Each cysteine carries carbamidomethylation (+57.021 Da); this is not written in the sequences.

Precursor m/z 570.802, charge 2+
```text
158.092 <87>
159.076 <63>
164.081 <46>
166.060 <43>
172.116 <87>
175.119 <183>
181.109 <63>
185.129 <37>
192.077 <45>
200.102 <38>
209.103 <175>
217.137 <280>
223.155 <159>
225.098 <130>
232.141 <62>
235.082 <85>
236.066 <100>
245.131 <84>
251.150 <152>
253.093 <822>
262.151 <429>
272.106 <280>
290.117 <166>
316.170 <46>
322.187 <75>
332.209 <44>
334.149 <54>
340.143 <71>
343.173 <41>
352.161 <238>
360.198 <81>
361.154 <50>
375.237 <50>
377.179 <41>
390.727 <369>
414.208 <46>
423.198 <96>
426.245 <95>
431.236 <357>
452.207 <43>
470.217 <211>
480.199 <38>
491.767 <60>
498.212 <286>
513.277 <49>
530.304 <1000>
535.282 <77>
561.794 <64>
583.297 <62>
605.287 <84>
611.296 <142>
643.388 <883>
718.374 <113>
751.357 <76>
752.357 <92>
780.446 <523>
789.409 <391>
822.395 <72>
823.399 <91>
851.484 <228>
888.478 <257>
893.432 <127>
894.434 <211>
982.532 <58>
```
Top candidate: ASMAHIVAQGR [99%]
Modified residues: none
Bond coverage: 10 of 10
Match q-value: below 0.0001
Species: Ruegeria pomeroyi
Order not shown by the fragments: none
Peak identities:
```text
158.092 <87> (y(1)-17)
159.076 <63> (b(2))
164.081 <46> (unknown)
166.060 <43> (unknown)
172.116 <87> (unknown)
175.119 <183> (y(1))
181.109 <63> (internal-AH-28)
185.129 <37> (unknown)
192.077 <45> (unknown)
200.102 <38> (internal-AQ)
209.103 <175> (internal-AH)
217.137 <280> (unknown)
223.155 <159> (internal-HI-28)
225.098 <130> (unknown)
232.141 <62> (y(2))
235.082 <85> (unknown)
236.066 <100> (unknown)
245.131 <84> (unknown)
251.150 <152> (internal-HI)
253.093 <822> (unknown)
262.151 <429> (unknown)
272.106 <280> (b(3)-18)
290.117 <166> (b(3))
316.170 <46> (unknown)
322.187 <75> (internal-AHI)
332.209 <44> (unknown)
334.149 <54> (unknown)
340.143 <71> (internal-MAH)
343.173 <41> (y(3)-17)
352.161 <238> (unknown)
360.198 <81> (y(3))
361.154 <50> (b(4))
375.237 <50> (unknown)
377.179 <41> (unknown)
390.727 <369> (y(7)^2+)
414.208 <46> (y(4)-17)
423.198 <96> (unknown)
426.245 <95> (y(8)^2+)
431.236 <357> (y(4))
452.207 <43> (unknown)
470.217 <211> (a(5))
480.199 <38> (b(5)-18)
491.767 <60> (y(9)^2+)
498.212 <286> (b(5))
513.277 <49> (y(5)-17)
530.304 <1000> (y(5))
535.282 <77> (y(10)^2+)
561.794 <64> (precursor-18^2+)
583.297 <62> (unknown)
605.287 <84> (unknown)
611.296 <142> (b(6))
643.388 <883> (y(6))
718.374 <113> (unknown)
751.357 <76> (unknown)
752.357 <92> (unknown)
780.446 <523> (y(7))
789.409 <391> (unknown)
822.395 <72> (unknown)
823.399 <91> (unknown)
851.484 <228> (y(8))
888.478 <257> (unknown)
893.432 <127> (unknown)
894.434 <211> (unknown)
982.532 <58> (y(9))
```
Further peaks fit a co-eluting peptide: DHVALVEDSR (2+), giving b(2) 253.093, y(2) 262.151, b(3) 352.161, y(3) 377.179, b(4) 423.198, y(5) 605.287, y(6) 718.374, y(7) 789.409, y(8) 888.478

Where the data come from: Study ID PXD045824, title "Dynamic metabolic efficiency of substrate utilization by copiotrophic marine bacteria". The study's record names Alteromonas macleodii and Ruegeria pomeroyi DSS-3. Experimental condition: strain: DSS-3; material: cells; medium: acetate. Enzyme used for proteolysis: trypsin. Spectrometer: Orbitrap Fusion.